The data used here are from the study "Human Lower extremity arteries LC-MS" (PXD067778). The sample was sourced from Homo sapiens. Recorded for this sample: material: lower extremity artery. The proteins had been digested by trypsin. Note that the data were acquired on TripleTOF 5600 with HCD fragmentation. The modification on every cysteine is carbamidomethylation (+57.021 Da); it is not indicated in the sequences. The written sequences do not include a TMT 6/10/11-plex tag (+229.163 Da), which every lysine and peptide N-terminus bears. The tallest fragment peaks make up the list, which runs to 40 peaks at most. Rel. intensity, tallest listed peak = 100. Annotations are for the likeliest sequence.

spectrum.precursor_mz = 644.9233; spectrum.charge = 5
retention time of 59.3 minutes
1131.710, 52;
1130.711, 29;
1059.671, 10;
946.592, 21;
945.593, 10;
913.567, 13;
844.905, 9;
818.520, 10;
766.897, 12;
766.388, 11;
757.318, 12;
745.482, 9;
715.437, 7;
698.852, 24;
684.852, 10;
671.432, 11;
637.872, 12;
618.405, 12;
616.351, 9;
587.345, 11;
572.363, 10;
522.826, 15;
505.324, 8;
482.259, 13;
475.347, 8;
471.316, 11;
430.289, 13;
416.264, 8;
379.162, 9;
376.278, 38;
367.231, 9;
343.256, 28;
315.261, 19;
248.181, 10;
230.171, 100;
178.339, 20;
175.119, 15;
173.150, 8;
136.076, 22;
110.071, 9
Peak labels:
ion	m/z
y1	175.119
y3	416.264
y5	616.351
y7^2	522.826
y8^2	587.345
y9^2	637.872
b1	367.231
b2	482.259
b4	757.318
b4^2	379.162
b9^2	698.852
b11^2	844.905
int. KAEL	671.432
imm. H	110.071
imm. Y	136.076
tag ion	230.171
First choice: HDCDLLREQYEEETEAKAELQR (confidence 0.99)
Modifications: only the fixed ones
Formula: C130[13C]8H220N36[15N]2O48S
Bonds covered: 11 of 21
Observed mass: 3219.580 Da